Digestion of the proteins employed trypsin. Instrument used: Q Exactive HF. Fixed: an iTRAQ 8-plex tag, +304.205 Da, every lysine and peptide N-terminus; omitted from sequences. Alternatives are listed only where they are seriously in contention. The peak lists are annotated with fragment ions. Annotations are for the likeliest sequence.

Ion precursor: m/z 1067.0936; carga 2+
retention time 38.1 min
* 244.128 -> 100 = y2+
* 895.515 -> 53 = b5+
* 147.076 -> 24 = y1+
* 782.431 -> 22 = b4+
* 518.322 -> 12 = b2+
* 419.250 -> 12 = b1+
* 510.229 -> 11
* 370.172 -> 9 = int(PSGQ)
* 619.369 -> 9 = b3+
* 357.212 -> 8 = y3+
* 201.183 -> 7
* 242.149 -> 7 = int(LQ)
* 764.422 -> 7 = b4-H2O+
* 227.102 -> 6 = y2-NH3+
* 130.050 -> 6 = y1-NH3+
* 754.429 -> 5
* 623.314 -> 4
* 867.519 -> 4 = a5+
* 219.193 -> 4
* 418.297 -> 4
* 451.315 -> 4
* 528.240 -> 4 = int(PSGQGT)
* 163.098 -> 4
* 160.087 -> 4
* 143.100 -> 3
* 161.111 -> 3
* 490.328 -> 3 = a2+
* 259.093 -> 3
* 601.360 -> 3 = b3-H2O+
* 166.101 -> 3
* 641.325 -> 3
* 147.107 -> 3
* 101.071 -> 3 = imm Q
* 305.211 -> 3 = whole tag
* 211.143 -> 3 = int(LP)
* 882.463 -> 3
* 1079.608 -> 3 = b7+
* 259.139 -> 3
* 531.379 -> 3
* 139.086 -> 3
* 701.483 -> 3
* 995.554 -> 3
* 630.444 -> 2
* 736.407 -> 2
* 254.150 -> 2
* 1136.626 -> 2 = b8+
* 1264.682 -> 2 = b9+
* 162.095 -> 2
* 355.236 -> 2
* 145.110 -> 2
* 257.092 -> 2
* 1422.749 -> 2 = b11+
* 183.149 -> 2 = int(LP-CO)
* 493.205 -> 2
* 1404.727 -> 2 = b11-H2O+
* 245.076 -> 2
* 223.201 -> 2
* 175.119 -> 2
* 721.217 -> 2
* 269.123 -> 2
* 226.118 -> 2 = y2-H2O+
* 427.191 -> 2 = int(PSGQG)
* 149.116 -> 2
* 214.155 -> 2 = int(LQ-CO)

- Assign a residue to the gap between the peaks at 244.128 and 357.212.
  Between the peaks lies a gap of 113.084, matching leucine or isoleucine (L/I), for which the residue mass is 113.084.

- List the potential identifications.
  * NVTYLPSGQGTLLQLPQ - almost certain